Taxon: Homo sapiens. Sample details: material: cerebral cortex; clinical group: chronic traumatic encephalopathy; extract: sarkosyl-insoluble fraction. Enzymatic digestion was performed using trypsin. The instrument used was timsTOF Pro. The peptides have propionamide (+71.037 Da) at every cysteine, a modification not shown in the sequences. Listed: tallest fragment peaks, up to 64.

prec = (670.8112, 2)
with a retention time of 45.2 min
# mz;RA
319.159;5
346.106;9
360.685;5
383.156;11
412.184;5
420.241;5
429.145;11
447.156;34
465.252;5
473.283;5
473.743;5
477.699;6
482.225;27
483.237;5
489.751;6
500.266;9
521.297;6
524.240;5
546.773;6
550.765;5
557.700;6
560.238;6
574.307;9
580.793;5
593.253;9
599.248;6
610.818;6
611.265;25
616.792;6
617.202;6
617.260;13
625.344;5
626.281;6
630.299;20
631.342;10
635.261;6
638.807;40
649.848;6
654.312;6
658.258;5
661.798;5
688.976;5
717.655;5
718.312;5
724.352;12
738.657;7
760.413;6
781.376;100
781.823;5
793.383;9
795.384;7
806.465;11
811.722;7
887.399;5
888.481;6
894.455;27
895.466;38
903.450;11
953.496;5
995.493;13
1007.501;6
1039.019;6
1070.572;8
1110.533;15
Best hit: (+27.99)-AMDTLGIEYGDK, 0.90
Chemical formula: C57H89N13O22S
Bonds covered: 8 of 11
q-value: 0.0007
From protein: Guanine nucleotide-binding protein G(o) subunit alpha (GNAO1, P09471)
Order taken from the database: A1-M2, G10-K12
Fragment matches: 319.16 y3; 482.23 y4; 611.27 y5; 724.35 y6; 781.38 y7; 894.46 y8; 995.49 y9; 1110.53 y10; 346.11 b3; 447.16 b4; 560.24 b5; 617.26 b6; 593.25 y5-H2O; 429.15 b4-H2O; 599.25 b6-H2O; 661.80 prec-H2O++